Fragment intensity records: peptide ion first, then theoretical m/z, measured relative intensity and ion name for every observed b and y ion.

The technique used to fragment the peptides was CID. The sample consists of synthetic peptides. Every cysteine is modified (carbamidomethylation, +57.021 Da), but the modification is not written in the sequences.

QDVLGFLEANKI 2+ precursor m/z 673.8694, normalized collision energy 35
244.093 10 b2
260.197 9 y2
343.161 32 b3
344.205 4 y6^2+
374.240 9 y3
445.277 24 y4
446.250 6 y8^2+
456.245 17 b4
502.792 8 y9^2+
513.267 5 b5
552.327 3 y10^2+
574.320 40 y5
608.322 9 b11^2+
609.840 3 y11^2+
660.335 19 b6
687.404 47 y6
773.419 17 b7
834.472 21 y7
891.493 100 y8
902.462 20 b8
973.499 11 b9
1004.578 50 y9
1087.542 17 b10
1103.646 17 y10
1215.637 2 b11
1218.673 2 y11

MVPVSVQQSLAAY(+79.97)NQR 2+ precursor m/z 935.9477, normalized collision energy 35
417.220 4 y3
613.338 1 b6
660.250 9 y4
722.833 1 y12^2+
731.287 11 y5
741.396 2 b7
802.324 11 y6
820.893 100 y14^2+
869.455 4 b8
870.427 2 y15^2+
915.408 4 y7
956.487 1 b9
1002.440 7 y8
1069.571 4 b10
1140.608 5 b11
1211.645 4 b12
1258.558 1 y10
1357.626 2 y11
1444.658 5 y12
1454.675 2 b13

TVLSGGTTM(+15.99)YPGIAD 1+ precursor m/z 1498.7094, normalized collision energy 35
472.240 9 y5
515.282 1 b6
635.304 13 y6
717.378 1 b8
782.339 8 y7
864.413 8 b9
883.387 10 y8
984.434 3 y9
1027.476 62 b10
1041.456 4 y10
1098.477 17 y11
1124.529 3 b11
1181.551 8 b12
1185.509 20 y12
1294.635 100 b13
1298.593 29 y13
1365.672 70 b14

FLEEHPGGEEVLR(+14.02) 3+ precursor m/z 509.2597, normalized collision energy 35
261.160 11 b2
302.219 1 y2
390.202 1 b3
434.203 1 b8^2+
435.738 11 y8^2+
498.725 1 b9^2+
530.330 1 y4
568.788 9 y10^2+
633.310 100 y11^2+
656.304 4 b5
689.852 10 y12^2+
773.415 1 y7
870.468 4 y8

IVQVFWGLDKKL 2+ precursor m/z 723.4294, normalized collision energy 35
213.160 2 b2
260.197 19 y2
337.216 2 y6^2+
341.218 39 b3
388.292 45 y3
440.287 13 b4
503.319 12 y4
503.790 5 y8^2+
553.324 13 y9^2+
587.355 50 b5
593.835 24 b10^2+
616.403 11 y5
617.353 69 y10^2+
657.882 15 b11^2+
666.887 100 y11^2+
673.424 50 y6
773.434 26 b6
830.456 13 b7
859.504 57 y7
943.540 30 b8
1006.572 67 y8
1058.567 31 b9
1105.641 42 y9
1186.662 21 b10
1233.699 18 y10

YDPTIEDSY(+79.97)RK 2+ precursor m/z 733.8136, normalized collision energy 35
495.718 3 y7^2+
546.244 8 y3
590.282 2 b5
594.768 100 y9^2+
633.276 6 y4
652.282 3 y10^2+
719.325 2 b6
748.303 4 y5
834.352 2 b7
877.345 5 y6
990.429 3 y7
1091.477 1 y8
1188.530 1 y9

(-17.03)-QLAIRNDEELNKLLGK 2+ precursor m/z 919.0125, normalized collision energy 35
317.218 13 y3
409.245 2 b4
430.302 17 y4
526.754 5 b9^2+
558.397 7 y5
565.346 12 b5
583.296 8 b10^2+
640.318 3 b11^2+
672.440 8 y6
679.389 8 b6
704.365 11 b12^2+
760.907 100 b13^2+
771.436 2 y13^2+
785.524 14 y7
794.416 88 b7
806.954 2 y14^2+
817.449 71 b14^2+
845.960 15 b15^2+
923.458 21 b8
1043.609 25 y9
1052.501 70 b9
1158.636 2 y10
1165.585 58 b10
1272.679 4 y11
1279.628 55 b11
1407.723 41 b12
1520.807 16 b13
1633.891 5 b14
1690.912 1 b15

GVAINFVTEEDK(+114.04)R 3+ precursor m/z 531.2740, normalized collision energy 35
157.097 1 b2
228.134 2 b3
417.257 2 y2
446.212 2 y6^2+
569.280 1 y8^2+
626.302 9 y9^2+
682.844 10 y10^2+
718.362 100 y11^2+

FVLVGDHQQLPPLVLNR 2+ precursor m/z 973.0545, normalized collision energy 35
360.228 2 b3
402.246 5 y3
501.314 5 y4
631.345 1 b6
657.886 7 y11^2+
711.451 7 y6
715.399 1 y12^2+
743.910 6 y13^2+
768.404 6 b7
793.444 10 y14^2+
808.504 100 y7
849.986 12 y15^2+
896.462 8 b8
921.588 15 y8
1024.521 12 b9
1049.647 12 y9
1137.605 55 b10
1177.705 11 y10
1234.658 2 b11
1314.764 6 y11
1429.791 2 y12
1444.795 3 b13
1486.812 7 y13
1543.863 5 b14
1585.881 1 y14
1656.947 1 b15
1770.990 1 b16

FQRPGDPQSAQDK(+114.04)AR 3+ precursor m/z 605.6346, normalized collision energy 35
175.119 1 y1
246.156 4 y2
276.134 3 b2
293.658 1 b5^2+
302.164 12 y4^2+
351.172 2 b6^2+
366.193 4 y5^2+
399.698 1 b7^2+
401.712 6 y6^2+
432.235 8 b3
445.228 7 y7^2+
463.728 19 b8^2+
488.294 17 y3
507.244 15 b9^2+
509.257 3 y8^2+
529.288 3 b4
542.762 19 b10^2+
557.784 100 y9^2+
586.310 22 b5
615.297 1 y10^2+
643.808 2 y11^2+
664.305 9 b12^2+
692.334 7 y12^2+
701.337 83 b6
731.379 26 y5
770.385 14 y13^2+
785.374 12 b13^2+
798.389 4 b7
802.417 12 y6
820.892 9 b14^2+
834.414 6 y14^2+
889.449 17 y7
926.448 8 b8
1013.480 1 b9
1084.517 2 b10

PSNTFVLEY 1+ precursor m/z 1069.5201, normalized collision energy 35
299.135 1 b3
400.183 10 b4
523.276 1 y4
547.251 18 b5
646.320 44 b6
670.345 2 y5
759.404 32 b7
771.392 2 y6
888.446 100 b8